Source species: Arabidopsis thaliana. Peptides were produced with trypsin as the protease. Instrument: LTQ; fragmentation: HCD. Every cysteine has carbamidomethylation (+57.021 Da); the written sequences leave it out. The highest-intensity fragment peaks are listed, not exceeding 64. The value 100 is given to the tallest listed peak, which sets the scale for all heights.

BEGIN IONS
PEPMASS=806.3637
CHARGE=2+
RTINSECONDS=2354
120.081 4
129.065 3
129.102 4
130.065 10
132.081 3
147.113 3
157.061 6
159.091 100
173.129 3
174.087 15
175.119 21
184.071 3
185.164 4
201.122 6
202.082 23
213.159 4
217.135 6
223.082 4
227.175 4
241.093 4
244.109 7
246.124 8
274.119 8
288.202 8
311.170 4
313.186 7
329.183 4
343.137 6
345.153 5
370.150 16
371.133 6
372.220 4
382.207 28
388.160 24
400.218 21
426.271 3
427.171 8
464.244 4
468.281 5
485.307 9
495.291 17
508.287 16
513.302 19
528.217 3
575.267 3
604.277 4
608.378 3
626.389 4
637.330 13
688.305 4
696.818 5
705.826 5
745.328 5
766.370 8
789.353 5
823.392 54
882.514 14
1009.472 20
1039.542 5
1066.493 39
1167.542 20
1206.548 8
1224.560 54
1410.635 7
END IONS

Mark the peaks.
159.091 imm W, 1224.560 y11, 823.392 y7, 1066.493 y9, 388.160 b3, 202.082 b2, 175.119 y1, 1009.472 y8, 1167.542 y10, 508.287 y4, 370.150 b3-H2O, 174.087 a2, 637.330 y5, 1206.548 y11-H2O, 427.171 b4-H2O, 274.119 internal SW, 246.124 internal SW-CO, 766.370 y6, 288.202 y2, 244.109 internal WG, 1410.635 y12, 371.133 b3-NH3, 345.153 internal WGT, 705.826 y12^2, 696.818 y12-H2O^2, 604.277 y11-NH3^2, 528.217 b5-H2O, 575.267 y10-H2O^2, 184.071 b2-H2O

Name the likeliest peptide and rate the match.
NSWGTGWGEEGYIR (firm, 99%)

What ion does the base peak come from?
m/z: 159.091 | Ion: imm W | Description: the immonium ion of tryptophan